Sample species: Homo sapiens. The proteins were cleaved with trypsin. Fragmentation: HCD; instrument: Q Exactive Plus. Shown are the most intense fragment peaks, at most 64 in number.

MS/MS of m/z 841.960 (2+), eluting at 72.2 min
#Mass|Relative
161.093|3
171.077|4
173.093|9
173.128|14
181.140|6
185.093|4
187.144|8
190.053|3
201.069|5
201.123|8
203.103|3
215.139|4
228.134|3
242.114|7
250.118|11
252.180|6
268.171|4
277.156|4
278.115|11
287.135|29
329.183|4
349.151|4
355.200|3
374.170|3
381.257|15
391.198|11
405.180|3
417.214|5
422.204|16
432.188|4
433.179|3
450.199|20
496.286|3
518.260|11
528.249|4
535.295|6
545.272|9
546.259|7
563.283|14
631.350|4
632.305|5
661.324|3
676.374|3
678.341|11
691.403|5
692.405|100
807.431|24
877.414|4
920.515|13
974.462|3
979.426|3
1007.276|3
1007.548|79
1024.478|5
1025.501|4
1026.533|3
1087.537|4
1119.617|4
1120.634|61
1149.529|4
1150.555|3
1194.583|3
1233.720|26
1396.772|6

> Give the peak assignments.
y6 = 692.405; y9 = 1007.548; y10 = 1120.634; b3 = 287.135; y11 = 1233.720; y7 = 807.431; b4 = 450.199; a4 = 422.204; y3 = 381.257; b5 = 563.283; internal IS-CO = 173.128; y8 = 920.515; internal NYL = 391.198; internal NY = 278.115; internal NY-CO = 250.118; b2 = 173.093; b5-H2O = 545.272; internal IS = 201.123; b5-NH3 = 546.259; y12 = 1396.772; y1 = 181.140; y2 = 268.171; internal ANY = 349.151; internal YL = 277.156; b4-H2O = 432.188; y4 = 496.286; b6 = 676.374

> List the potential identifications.
1) TANYLISIDPVDLSR(+6) [very high, 99%]

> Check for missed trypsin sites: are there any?
No, none.

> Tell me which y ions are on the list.
y1, y2, y3, y4, y6, y7, y8, y9, y10, y11 and y12.

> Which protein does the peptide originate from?
Tubby-related protein 3 (TULP3, O75386), residues 246 to 260.